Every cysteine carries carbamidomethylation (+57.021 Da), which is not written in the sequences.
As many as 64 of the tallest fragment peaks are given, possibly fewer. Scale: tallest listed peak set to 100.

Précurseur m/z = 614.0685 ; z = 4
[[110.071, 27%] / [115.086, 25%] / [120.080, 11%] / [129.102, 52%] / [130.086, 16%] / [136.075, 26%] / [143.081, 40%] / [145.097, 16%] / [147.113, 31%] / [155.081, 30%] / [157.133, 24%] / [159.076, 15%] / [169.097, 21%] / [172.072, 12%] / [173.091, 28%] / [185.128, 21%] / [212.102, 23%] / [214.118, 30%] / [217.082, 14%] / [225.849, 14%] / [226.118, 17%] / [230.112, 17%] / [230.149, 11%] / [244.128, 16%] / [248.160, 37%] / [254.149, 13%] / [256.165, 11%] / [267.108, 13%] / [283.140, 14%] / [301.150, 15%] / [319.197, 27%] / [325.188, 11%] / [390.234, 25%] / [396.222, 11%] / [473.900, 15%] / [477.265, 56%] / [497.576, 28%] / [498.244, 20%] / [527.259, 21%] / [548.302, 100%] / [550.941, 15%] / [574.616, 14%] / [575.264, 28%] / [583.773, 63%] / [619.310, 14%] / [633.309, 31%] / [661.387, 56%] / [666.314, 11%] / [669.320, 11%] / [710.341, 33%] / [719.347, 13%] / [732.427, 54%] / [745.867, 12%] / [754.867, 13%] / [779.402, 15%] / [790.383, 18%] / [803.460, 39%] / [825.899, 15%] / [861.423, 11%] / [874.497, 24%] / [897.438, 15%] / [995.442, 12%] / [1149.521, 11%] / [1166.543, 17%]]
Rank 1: [+43.0058]-KVEHEISEGNVATAAAAALASAATK [50%]
Ions assigned:
110.071  imm(H)
115.086  int(AA-CO)
129.102  y1-H2O
130.086  y1-NH3
143.081  int(AA)
145.097  int(AT-CO)
147.113  y1
155.081  int(AT-H2O)
157.133  int(AL-CO)
159.076  int(AS)
172.072  int(GN)
173.091  int(AT)
185.128  int(AL)
212.102  int(ASA-H2O)
214.118  int(NV)
217.082  int(SE)
226.118  int(ATA-H2O)
230.112  int(ASA)
230.149  y2-H2O
244.128  int(ATA)
248.160  y2
254.149  b2-NH3
256.165  int(AAL)
267.108  int(EH)
301.150  int(ASAA)
319.197  y3
390.234  y4
477.265  y5
498.244  b8^2+
527.259  b15^3+
548.302  y6
550.941  b16^3+
574.616  b17^3+
575.264  b10-NH3^2+
583.773  b10^2+
633.309  b11^2+
661.387  y7
666.314  b5
710.341  b13-H2O^2+
719.347  b13^2+
732.427  y8
745.867  b14-H2O^2+
754.867  b14^2+
779.402  b6
790.383  b15^2+
803.460  y9
825.899  b16^2+
861.423  b17^2+
874.497  y10
1149.521  b10-NH3
1166.543  b10

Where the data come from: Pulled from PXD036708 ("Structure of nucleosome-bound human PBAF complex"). Biological source: Homo sapiens. Recorded for this sample: strain: Expi293F; material: purified recombinant PBAF complex bound to acetylated nucleosome; treatment: DSS cross-linking with ADP-BeF3. Digestion protease: trypsin. For these measurements the instrument was Q Exactive and fragmentation was done by HCD.